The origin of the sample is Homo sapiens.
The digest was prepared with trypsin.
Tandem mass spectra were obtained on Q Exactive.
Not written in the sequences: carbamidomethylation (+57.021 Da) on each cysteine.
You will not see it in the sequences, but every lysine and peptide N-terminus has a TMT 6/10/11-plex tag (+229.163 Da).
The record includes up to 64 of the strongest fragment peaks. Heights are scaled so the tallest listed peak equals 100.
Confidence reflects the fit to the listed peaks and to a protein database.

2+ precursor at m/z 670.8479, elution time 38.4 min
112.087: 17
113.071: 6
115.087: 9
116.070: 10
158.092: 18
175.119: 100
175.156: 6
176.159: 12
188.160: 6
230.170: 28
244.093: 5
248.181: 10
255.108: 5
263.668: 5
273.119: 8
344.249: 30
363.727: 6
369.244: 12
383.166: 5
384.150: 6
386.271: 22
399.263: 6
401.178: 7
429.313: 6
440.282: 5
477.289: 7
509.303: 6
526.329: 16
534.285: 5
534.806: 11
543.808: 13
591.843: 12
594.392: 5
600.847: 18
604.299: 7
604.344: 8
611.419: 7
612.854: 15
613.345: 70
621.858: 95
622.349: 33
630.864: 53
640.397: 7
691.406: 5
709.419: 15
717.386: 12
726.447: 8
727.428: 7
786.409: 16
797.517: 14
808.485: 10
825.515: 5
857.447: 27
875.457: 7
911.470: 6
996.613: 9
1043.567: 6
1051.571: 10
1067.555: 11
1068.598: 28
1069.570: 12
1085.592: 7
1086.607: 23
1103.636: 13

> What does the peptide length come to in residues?
A total of 9 residues.

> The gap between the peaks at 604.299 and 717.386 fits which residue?
The match is leucine or isoleucine (L/I): gap 113.087, residue mass 113.084.

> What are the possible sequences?
RAS[Phospho]LSVQDR
Estimated confidence: 95%

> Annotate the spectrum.
175.12	y1
604.30	y5
717.39	y6
386.27	b1
158.09	y1-NH3
273.12	y2-NH3
401.18	y3-NH3
786.41	y7-H3PO4
857.45	y8-H3PO4
440.28	b2-NH3
526.33	b3-H3PO4
726.45	b5-H3PO4
363.73	b5-H3PO4²⁺
825.52	b6-H3PO4
477.29	b7-H3PO4²⁺
1068.60	b8-H3PO4
534.81	b8-H3PO4²⁺
429.31	a2
621.86	parent-H3PO4²⁺
244.09	int(QD)
112.09	immonium R-NH3
230.17	cleaved tag

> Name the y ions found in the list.
y1, y5 and y6.

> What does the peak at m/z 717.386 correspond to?
m/z 717.386, ion y6, the last 6 residues (LSVQDR), charge 1+.

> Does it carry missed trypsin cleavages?
Missed after R1; count 1.